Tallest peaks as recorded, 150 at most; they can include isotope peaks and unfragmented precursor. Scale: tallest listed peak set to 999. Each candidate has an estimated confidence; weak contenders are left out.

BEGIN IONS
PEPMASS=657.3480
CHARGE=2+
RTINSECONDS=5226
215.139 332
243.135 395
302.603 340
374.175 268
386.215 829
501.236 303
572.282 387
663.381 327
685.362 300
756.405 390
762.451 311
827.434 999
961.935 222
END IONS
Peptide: ELMIAAIADGPGR 99%
Theoretical neutral mass: 1312.6809 Da; Mass error: +0.4 ppm; Share of listed intensity explained: 78%; Cleavages seen: 8 of 12; Residues the ladder does not order: E1-L2, G10-R13
Fragment annotation:
* 827.434 = y9
* 386.215 = y4
* 243.135 = b2
* 756.405 = y8
* 572.282 = y6
* 215.139 = a2
* 501.236 = y5
* 685.362 = y7
* 374.175 = b3

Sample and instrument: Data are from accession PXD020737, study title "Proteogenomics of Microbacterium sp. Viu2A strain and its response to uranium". The sample under study is from Microbacterium sp. Shotgun proteomics of the bacterium Microbacterium sp. Viu2A exposed to 10 µM uranyl nitrate versus an unexposed control. Cells were sampled 30 min, 4 h and 24 h after exposure, and proteins were identified against a database derived from the strain's complete genome. Recorded for this sample: strain: Viu2A. Proteolytic enzyme: trypsin. Acquired on Q Exactive HF.